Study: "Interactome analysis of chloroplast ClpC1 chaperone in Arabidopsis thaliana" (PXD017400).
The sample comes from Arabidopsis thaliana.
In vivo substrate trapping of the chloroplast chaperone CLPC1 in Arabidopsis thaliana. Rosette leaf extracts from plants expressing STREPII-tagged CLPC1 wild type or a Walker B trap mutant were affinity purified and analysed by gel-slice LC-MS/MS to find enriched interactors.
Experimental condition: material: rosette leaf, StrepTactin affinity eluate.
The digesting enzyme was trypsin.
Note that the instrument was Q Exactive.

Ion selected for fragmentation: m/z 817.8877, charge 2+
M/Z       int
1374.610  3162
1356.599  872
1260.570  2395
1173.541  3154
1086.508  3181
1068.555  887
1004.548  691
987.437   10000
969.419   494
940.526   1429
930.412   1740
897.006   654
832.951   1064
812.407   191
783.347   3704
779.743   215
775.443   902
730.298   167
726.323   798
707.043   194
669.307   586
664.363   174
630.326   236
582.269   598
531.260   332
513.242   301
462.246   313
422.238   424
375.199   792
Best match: FLNSSVGFGGSC[Carbamidomethyl]FQK (prob. 99%)
Mods: carbamidomethylation on C12
Calculated monoisotopic mass: 1633.7559 Da
Bonds covered: 11 of 14
Neutral mass: 1633.761 Da
Order taken from the database: F1-L2, F13-K15
Explained peaks: 422.24: y3 | 582.27: y4 | 669.31: y5 | 726.32: y6 | 783.35: y7 | 930.41: y8 | 987.44: y9 | 1086.51: y10 | 1173.54: y11 | 1260.57: y12 | 1374.61: y13 | 375.20: b3 | 969.42: y9-H2O | 1356.60: y13-H2O | 531.26: b5-H2O | 630.33: b6-H2O